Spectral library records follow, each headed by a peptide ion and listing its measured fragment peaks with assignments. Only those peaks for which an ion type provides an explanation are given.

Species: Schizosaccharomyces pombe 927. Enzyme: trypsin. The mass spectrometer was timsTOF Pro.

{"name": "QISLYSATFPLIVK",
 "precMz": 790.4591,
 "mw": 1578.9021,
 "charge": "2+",
 "masses": [311.1745, 329.1817, 346.1789, 359.2697, 425.2410, 569.4032, 587.3124, 674.3544, 675.3308, 716.4695, 817.5189, 888.5491, 975.5868, 976.5935, 1338.7583],
 "heights": [173, 354, 104, 220, 81, 999, 281, 120, 116, 157, 150, 194, 592, 713, 149],
 "ion": ["b3-H2O", "b3", "int. TFP", "y3", "b4-NH3", "y5", "b5-H2O", "b6-H2O", "b6-NH3", "y6", "y7", "y8", "y9", "y9 M+1", "y12"]}
ID confidence: 99%

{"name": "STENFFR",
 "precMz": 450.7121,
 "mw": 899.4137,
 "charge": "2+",
 "masses": [305.1645, 322.1844, 469.2563, 566.2751, 583.3004, 694.3273, 695.3106, 712.3430, 796.3654, 813.3928],
 "heights": [46, 171, 192, 204, 811, 231, 72, 999, 48, 131],
 "ion": ["y2-NH3", "y2", "y3", "y4-NH3", "y4", "y5-H2O", "y5-NH3", "y5", "y6-NH3", "y6"]}
ID confidence: 99%

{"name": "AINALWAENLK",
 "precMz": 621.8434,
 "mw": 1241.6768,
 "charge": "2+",
 "masses": [299.1709, 342.2137, 353.1886, 357.2089, 370.2073, 374.2381, 483.2875, 485.2509, 486.2527, 501.2079, 503.2837, 574.3199, 669.3726, 760.4005, 873.4827, 927.4785, 944.5249, 1058.5580],
 "heights": [740, 176, 114, 176, 229, 398, 139, 96, 182, 170, 689, 960, 115, 999, 474, 121, 749, 996],
 "ion": ["b3", "a4", "b4-NH3", "y3-NH3", "b4", "y3", "b5", "int. NALW", "y4-NH3", "int. WAEN", "y4", "y5", "b6", "y6", "y7", "y8-NH3", "y8", "y9"]}
ID confidence: 99%

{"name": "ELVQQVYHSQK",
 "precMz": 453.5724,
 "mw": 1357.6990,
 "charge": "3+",
 "masses": [331.6667, 341.2197, 344.1897, 356.1918, 362.2047, 388.1577, 400.1954, 436.7134, 445.2271, 481.2496, 487.2322, 499.2607, 509.2583, 558.7916, 645.3029, 662.3264, 761.3989, 871.4453, 889.4512, 999.4894],
 "heights": [98, 61, 46, 167, 261, 50, 54, 60, 78, 248, 52, 439, 113, 92, 50, 560, 419, 71, 229, 999],
 "ion": ["y5^2", "int. LVQ", "y3-H2O", "int. VQQ", "y3", "int. YHS", "int. VYH", "y7-NH3^2", "y7^2", "y4-H2O", "int. VYHS", "y4", "y8^2", "y9^2", "y5-NH3", "y5", "y6", "y7-H2O", "y7", "y8-H2O"]}
ID confidence: 99%

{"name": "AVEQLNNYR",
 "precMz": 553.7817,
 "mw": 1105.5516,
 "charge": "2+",
 "masses": [338.1833, 549.2434, 566.2668, 662.3295, 679.3525, 807.4110, 919.4302, 936.4553],
 "heights": [133, 151, 579, 180, 999, 425, 117, 965],
 "ion": ["y2", "y4-NH3", "y4", "y5-NH3", "y5", "y6", "y7-NH3", "y7"]}
ID confidence: 99%